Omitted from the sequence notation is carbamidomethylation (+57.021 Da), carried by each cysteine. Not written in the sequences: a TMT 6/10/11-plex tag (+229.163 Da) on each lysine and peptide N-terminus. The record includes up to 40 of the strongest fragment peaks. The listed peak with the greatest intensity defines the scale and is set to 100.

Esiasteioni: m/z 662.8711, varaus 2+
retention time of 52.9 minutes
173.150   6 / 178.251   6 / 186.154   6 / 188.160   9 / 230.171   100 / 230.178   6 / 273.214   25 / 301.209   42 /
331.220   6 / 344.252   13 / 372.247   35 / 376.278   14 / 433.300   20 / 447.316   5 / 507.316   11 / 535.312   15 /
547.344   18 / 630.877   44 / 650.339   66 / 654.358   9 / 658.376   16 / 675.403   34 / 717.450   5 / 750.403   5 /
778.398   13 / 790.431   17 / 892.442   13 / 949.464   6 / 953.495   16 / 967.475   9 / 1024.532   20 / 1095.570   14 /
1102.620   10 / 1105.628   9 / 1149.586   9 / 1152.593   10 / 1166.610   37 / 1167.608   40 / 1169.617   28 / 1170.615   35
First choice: AAYDQNGK
Probability correct: 0.99
Other candidates: none
Modified residues: only the fixed ones; Molecular formula: C52[13C]8H95N13[15N]2O18; Error: +6.6 ppm; Explained intensity: 63%; Bond coverage: 7 of 7; Protein match: Putative cell wall binding repeat 2-containing protein (Dhaf_4483, B8FWI6); Protein positions: 649-656; Cleavage: one end was not made by the enzyme
Annotated peaks: 230.171 is tag ion; 273.214 is a1+; 301.209 is b1+; 344.252 is a2+; 372.247 is b2+; 376.278 is y1+; 433.300 is y2+; 507.316 is a3+; 535.312 is b3+; 547.344 is y3+; 650.339 is b4+; 654.358 is precursor-NH3++; 658.376 is y4-NH3+; 675.403 is y4+; 750.403 is a5+; 778.398 is b5+; 790.431 is y5+; 892.442 is b6+; 949.464 is b7+; 953.495 is y6+; 1024.532 is y7+

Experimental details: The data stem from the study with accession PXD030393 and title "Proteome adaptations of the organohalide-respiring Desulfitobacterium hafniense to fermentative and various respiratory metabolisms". Origin (species): Desulfitobacterium hafniense DCB-2. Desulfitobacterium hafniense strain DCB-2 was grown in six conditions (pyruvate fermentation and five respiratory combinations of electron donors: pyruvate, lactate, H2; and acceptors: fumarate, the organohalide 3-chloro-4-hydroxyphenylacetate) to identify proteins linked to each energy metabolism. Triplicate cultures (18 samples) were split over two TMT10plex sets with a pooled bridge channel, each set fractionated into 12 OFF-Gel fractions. The sample: strain: DCB-2; material: cells; extract: OFF-Gel peptide fraction; fraction: 07. The protease here was trypsin. Instrument used: Orbitrap Fusion Lumos. Fragmentation used: HCD.